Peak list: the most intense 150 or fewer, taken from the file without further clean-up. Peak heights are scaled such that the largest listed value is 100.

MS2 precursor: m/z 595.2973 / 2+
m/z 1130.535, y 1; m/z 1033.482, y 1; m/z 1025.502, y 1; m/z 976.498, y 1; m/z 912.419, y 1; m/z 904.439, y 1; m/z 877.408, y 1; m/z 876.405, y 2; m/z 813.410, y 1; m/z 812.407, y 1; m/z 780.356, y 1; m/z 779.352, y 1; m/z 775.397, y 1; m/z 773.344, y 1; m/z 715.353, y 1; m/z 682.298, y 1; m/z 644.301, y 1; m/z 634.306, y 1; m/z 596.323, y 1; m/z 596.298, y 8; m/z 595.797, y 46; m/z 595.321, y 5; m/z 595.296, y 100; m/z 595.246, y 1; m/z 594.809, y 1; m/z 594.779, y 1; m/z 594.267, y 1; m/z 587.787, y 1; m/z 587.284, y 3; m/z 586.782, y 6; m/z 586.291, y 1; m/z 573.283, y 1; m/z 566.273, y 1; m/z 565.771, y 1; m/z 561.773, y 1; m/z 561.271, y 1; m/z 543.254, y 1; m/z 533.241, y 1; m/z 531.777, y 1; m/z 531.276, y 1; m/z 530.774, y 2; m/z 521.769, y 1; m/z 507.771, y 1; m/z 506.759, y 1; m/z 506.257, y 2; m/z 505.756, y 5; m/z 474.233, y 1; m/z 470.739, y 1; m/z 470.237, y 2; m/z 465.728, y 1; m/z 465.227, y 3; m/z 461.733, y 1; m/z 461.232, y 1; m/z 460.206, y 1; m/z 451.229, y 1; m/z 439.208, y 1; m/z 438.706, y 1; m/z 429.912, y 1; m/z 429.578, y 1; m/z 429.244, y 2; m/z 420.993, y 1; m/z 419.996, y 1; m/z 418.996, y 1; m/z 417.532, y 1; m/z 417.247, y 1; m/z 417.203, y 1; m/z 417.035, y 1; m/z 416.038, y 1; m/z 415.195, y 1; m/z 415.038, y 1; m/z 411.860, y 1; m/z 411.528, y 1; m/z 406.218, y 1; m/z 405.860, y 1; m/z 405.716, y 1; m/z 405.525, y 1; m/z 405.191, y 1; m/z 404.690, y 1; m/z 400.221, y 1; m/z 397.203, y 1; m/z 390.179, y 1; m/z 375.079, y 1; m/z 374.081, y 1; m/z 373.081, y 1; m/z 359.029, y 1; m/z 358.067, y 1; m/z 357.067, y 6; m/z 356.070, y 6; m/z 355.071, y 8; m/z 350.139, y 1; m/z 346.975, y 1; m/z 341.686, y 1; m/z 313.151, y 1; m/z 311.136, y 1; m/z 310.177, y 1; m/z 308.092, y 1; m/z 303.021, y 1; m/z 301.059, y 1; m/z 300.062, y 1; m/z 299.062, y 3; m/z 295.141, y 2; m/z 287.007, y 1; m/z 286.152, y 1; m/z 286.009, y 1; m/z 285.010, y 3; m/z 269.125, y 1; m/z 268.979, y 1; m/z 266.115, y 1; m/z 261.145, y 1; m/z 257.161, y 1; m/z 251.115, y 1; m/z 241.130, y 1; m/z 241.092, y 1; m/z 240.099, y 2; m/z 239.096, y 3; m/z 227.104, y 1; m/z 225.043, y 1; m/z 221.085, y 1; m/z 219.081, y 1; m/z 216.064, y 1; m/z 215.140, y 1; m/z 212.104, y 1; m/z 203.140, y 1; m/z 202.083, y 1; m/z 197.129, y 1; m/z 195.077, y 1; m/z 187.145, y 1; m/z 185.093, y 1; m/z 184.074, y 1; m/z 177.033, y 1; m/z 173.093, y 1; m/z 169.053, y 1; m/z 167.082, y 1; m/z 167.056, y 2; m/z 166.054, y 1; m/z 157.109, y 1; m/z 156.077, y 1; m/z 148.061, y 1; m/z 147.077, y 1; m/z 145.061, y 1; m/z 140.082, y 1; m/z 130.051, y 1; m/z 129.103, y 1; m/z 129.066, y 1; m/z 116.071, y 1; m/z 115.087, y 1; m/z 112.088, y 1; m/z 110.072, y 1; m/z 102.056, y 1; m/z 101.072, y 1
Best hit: REEQTERLE
Confidence in the match: firm
Close rivals: n/a
Elemental formula: C47H80N16O20
Share of listed intensity explained: 61%
Cleavages seen: 8 of 8
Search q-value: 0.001
Source protein: Clathrin light chain A (Clta, O08585)
Position in protein: 113-121
Protein's organism: Mus musculus
Order not fixed by the main ion series: none
Peaks accounted for: 101.072 [immonium Q] | 102.056 [immonium E] | 112.088 [immonium R-NH3] | 130.051 [y1-H2O+] | 148.061 [y1+] | 261.145 [y2+] | 269.125 [b2-NH3+] | 286.152 [b2+] | 400.221 [y3-NH3+] | 415.195 [b3+] | 417.247 [y3+] | 465.227 [b7++] | 465.728 [b7++ 13C] | 521.769 [b8++] | 543.254 [b4+] | 586.291 [parent-H2O++] | 586.782 [parent-NH3++] | 587.284 [parent-NH3++ 13C] | 587.787 [parent-NH3++ 13C2] | 595.296 [parent++] | 595.797 [parent++ 13C] | 596.298 [parent++ 13C2] | 644.301 [b5+] | 773.344 [b6+] | 775.397 [y6+] | 904.439 [y7+] | 912.419 [b7-NH3+] | 1025.502 [b8-NH3+] | 1033.482 [y8+]

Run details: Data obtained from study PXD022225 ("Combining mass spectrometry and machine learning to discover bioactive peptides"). The sample was prepared from Mus musculus. Recorded for this sample: material: brain; strain: C57BL/KS; genotype: Lepr db/+; health: lean control; time: age 15 weeks. The peptides were analyzed without enzymatic digestion. Fragmentation = HCD.